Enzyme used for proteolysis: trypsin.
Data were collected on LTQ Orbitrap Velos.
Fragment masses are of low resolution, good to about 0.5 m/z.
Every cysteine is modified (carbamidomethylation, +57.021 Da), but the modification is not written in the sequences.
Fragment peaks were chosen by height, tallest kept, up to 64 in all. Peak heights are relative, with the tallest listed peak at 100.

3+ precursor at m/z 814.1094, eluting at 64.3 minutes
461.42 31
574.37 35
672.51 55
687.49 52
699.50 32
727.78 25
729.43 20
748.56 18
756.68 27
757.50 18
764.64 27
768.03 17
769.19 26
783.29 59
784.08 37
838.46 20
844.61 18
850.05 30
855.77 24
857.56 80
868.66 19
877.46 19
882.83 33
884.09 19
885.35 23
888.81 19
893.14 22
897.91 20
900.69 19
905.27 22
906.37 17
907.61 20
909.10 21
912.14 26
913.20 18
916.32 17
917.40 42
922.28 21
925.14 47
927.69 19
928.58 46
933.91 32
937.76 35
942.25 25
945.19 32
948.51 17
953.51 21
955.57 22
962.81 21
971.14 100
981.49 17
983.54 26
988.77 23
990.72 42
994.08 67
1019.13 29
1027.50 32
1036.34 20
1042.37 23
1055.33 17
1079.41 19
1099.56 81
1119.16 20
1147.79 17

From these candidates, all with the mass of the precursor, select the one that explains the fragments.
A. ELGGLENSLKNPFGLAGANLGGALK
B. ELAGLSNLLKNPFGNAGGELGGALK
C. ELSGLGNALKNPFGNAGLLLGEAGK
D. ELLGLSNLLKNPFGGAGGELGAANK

C; ELSGLGNALKNPFGNAGLLLGEAGK.

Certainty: 0.99
Peak identities: y_20²⁺ 971.14; y_12 or y_23²⁺ 1099.56; y_9 857.56; y_14²⁺ 672.51; y_7 687.49; y_10 928.58; b_20²⁺ 990.72; y_6 574.37; b_19²⁺ 933.91; y_21²⁺ 1027.50; y_5 461.42; y_17²⁺ 850.05; b_10 983.54; a_10 955.57; y_15²⁺ 729.43; b_23²⁺ 1119.16; b_9-NH3 838.46; b_18-H2O²⁺ 868.66; b_18²⁺ 877.46